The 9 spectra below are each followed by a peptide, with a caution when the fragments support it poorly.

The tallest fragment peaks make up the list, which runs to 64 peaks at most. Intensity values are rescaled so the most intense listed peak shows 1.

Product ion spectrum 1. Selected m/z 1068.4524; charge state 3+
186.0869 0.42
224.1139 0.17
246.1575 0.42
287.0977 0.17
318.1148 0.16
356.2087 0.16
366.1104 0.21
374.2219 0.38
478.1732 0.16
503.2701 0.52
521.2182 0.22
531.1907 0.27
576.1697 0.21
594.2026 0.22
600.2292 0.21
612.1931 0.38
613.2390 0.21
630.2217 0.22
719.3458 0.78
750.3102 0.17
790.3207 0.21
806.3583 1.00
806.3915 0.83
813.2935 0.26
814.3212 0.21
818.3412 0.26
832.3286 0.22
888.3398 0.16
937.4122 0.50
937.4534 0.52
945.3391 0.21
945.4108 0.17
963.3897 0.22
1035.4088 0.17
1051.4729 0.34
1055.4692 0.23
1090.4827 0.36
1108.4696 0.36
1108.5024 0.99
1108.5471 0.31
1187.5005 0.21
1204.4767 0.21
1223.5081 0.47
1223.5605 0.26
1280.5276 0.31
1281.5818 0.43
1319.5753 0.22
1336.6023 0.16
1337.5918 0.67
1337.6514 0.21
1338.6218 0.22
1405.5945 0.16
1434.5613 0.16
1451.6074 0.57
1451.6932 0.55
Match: NASNDGSEGMLGAGTGM[+15.9949]DANGGN[+0.9840]GNMSSEEQAR
Confidence: 55%
Other candidates: NASNDGSEGM[+15.9949]LGAGTGMDANGGN[+0.9840]GNMSSEEQAR 30%
Peak identities under the best match:
ion	m/z
b2	186.0869
y2	246.1575
int EGM	318.1148
y3-H2O	356.2087
y3	374.2219
y4	503.2701
y6	719.3458
y7	806.3583
b9	832.3286
y8	937.4122
b10-H2O	945.3391
y19-NH3++	963.3897
y9	1051.4729
y10-H2O	1090.4827
y10	1108.4696
b13	1204.4767
y11	1223.5081
y12	1280.5276
y14-NH3	1434.5613
y14	1451.6074

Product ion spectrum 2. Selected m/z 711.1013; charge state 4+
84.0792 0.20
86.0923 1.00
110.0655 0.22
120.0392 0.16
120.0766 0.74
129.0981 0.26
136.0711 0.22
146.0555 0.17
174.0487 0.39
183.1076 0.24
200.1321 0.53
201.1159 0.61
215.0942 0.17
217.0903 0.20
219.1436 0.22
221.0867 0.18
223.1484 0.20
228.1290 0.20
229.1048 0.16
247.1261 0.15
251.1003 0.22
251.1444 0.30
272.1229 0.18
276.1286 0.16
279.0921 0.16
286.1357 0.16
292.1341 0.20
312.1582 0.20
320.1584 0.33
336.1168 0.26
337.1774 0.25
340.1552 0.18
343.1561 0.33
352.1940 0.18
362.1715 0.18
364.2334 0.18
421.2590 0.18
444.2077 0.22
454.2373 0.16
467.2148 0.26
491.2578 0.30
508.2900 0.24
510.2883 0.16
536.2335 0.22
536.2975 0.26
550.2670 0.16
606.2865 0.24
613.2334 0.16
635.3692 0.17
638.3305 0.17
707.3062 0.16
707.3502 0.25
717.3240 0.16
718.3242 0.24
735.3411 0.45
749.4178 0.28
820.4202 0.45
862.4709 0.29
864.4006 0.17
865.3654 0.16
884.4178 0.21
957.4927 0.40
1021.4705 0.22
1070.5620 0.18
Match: no confident match

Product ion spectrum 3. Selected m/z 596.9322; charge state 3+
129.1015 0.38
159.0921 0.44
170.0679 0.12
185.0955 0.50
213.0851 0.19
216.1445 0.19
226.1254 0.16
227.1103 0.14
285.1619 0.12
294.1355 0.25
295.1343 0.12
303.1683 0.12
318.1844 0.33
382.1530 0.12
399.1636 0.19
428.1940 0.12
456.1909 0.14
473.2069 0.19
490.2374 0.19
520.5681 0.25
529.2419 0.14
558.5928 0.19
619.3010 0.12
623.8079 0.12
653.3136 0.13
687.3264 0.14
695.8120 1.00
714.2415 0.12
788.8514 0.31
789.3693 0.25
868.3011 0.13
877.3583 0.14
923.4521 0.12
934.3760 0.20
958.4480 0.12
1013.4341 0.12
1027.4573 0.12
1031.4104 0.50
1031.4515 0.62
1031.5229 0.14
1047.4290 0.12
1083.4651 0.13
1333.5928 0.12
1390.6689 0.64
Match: DPWGSSKPGGNSEGN[+0.9840]GNK
Confidence: 55%
Other candidates: DPWGSSKPGGN[+0.9840]SEGNGNK 15%; DPWGSSKPGGNSEGNGN[+0.9840]K 10%
Peak identities under the best match:
ion	m/z
y1-H2O	129.1015
immonium W	159.0921
a2	185.0955
b2	213.0851
b3	399.1636
b8++	428.1940
b4	456.1909
y5-NH3	473.2069
y15++	695.8120
y16++	788.8514
y9	877.3583
y10	934.3760
y11-H2O	1013.4341
y11	1031.4515
b11	1083.4651
y14	1333.5928

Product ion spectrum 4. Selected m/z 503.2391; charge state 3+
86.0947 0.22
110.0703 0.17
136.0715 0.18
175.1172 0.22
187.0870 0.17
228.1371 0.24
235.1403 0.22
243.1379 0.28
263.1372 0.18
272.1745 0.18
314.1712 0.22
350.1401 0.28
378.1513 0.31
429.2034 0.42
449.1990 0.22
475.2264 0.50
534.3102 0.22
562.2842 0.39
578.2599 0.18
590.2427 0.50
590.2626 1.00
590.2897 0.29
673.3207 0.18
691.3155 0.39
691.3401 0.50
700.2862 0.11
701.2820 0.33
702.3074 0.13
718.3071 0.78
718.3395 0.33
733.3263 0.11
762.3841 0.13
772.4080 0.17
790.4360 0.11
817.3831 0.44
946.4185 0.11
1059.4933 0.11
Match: VYDALEVQN[+0.9840]GNER
Confidence: 99%
Other candidates: none close
Monoisotopic mass: 1506.6951 Da
Precursor error: +0.3 ppm
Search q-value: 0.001
Peak identities:
ion	m/z
immonium L/I	86.0947
y1	175.1172
a2	235.1403
b2	263.1372
int ALE	314.1712
b4	449.1990
y4	475.2264
b5	562.2842
y5	590.2626
b6-H2O	673.3207
b6	691.3401
y6-H2O	700.2862
y6-NH3	701.2820
y6	718.3071
y7	817.3831
y8	946.4185
y9	1059.4933

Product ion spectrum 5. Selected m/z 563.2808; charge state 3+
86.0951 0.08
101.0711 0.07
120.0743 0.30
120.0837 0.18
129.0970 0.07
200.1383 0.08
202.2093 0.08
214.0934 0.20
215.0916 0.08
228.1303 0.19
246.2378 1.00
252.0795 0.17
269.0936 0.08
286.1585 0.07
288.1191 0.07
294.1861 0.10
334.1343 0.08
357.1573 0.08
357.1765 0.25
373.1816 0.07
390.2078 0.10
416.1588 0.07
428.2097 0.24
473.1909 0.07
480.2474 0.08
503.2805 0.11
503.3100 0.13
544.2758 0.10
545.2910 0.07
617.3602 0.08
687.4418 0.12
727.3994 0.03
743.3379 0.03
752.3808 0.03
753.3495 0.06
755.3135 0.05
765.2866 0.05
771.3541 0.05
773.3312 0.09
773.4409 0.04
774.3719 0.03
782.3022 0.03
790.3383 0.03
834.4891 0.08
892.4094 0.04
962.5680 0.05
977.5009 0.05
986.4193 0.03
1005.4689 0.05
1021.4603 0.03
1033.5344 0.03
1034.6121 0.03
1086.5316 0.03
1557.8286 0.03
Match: [+57.0215]-VAEAIAASFGSFADFK
Confidence: 40%
Other candidates: none close
Peak identities:
ion	m/z
immonium L/I	86.0951
immonium F	120.0837
a2	200.1383
b2	228.1303
y2	294.1861
b3	357.1765
b4	428.2097
y4	480.2474
b8-H2O	752.3808
y7-H2O	753.3495
y7	771.3541
y9	1005.4689

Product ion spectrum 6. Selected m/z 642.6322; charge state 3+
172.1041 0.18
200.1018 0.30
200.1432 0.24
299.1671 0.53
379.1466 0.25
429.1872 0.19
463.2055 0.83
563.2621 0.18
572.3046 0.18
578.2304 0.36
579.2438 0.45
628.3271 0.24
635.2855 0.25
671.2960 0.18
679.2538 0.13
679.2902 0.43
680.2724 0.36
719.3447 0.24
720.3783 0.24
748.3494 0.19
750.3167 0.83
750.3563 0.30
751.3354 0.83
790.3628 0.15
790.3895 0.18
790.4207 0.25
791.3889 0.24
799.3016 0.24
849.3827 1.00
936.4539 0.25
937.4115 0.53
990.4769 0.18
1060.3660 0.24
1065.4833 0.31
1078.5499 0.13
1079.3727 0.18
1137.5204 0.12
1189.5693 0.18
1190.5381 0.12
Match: [+57.0215]-AAVLC[+57.0215]FAAESVATDC[+57.0215]QR
Confidence: 70%
Other candidates: none close
Peak identities:
ion	m/z
a2	172.1041
b2	200.1018
b3	299.1671
y3	463.2055
y4	578.2304
y5	679.2902
b6	719.3447
y6	750.3167
b7	790.3895
y7	849.3827
b9	990.4769

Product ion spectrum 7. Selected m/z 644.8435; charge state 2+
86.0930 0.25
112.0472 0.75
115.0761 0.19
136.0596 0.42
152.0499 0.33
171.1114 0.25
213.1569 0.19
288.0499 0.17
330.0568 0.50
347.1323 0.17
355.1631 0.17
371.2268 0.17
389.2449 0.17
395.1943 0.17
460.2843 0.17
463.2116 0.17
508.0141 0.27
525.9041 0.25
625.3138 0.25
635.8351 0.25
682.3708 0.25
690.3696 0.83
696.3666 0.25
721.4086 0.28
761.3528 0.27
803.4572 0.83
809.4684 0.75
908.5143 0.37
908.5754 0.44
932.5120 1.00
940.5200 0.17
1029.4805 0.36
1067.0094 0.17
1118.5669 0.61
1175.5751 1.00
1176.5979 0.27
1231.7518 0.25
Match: LGGEELTEAEIK
Confidence: 99%
Other candidates: none close
Monoisotopic mass: 1287.6558 Da
Precursor error: +12.9 ppm
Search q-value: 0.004
Specificity: one end was not made by the enzyme
Peak identities:
ion	m/z
b2	171.1114
y3-H2O	371.2268
y3	389.2449
y4	460.2843
precursor-H2O++	635.8351
y6	690.3696
y7	803.4572
y8	932.5120
b10	1029.4805
y10	1118.5669
y11	1175.5751

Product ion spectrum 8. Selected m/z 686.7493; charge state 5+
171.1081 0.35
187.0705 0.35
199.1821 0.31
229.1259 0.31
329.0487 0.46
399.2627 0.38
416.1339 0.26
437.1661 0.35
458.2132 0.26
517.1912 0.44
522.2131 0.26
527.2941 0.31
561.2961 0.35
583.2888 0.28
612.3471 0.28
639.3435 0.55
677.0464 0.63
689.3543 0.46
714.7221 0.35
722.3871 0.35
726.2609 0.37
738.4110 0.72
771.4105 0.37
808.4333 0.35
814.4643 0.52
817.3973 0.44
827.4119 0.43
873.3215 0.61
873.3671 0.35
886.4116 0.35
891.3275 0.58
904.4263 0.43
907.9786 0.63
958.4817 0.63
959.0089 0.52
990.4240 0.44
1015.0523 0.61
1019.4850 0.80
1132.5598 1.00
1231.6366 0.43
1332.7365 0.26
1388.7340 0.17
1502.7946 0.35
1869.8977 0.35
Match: DANDTGSTEVQVALLTAQINHLQGH[+57.0215]FAEHKK
Confidence: 20%
Other candidates: DANDTGSTEVQVALLTAQINH[+57.0215]LQGHFAEHKK 15%
Peak identities under the best match:
ion	m/z
b2	187.0705
int ALLT	399.2627
b4	416.1339
b5	517.1912
y5	612.3471
y16+++	639.3435
y18+++	714.7221
y19+++	738.4110
y20+++	771.4105
y13++	808.4333
b9-H2O	873.3215
b9	891.3275
y15++	907.9786
y16++	958.4817
y17++	1015.0523
y11	1388.7340

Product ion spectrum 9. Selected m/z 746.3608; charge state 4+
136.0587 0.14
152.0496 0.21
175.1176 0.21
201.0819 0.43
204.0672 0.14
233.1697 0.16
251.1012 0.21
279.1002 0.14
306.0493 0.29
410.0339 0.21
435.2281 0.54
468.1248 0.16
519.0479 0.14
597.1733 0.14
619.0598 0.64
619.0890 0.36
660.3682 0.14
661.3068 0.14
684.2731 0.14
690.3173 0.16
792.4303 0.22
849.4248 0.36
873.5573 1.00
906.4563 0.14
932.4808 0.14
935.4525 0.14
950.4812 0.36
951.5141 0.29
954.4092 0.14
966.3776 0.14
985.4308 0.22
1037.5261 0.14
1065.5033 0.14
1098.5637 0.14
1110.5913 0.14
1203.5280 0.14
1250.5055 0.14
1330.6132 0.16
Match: DYGNEAVHVLYGTGVDGGNITNSNVPYR via the M+1 peak
Confidence: 60%
Other candidates: none close
Peak identities:
ion	m/z
y1	175.1176
a2	251.1012
b2	279.1002
y3	435.2281
y7	849.4248
y8	950.4812
b9	985.4308

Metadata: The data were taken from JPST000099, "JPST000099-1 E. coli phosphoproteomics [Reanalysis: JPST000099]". The material is from Escherichia coli. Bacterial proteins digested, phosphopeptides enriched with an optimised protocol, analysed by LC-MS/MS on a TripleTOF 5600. Enzyme used for proteolysis: trypsin. Run on TripleTOF 5600.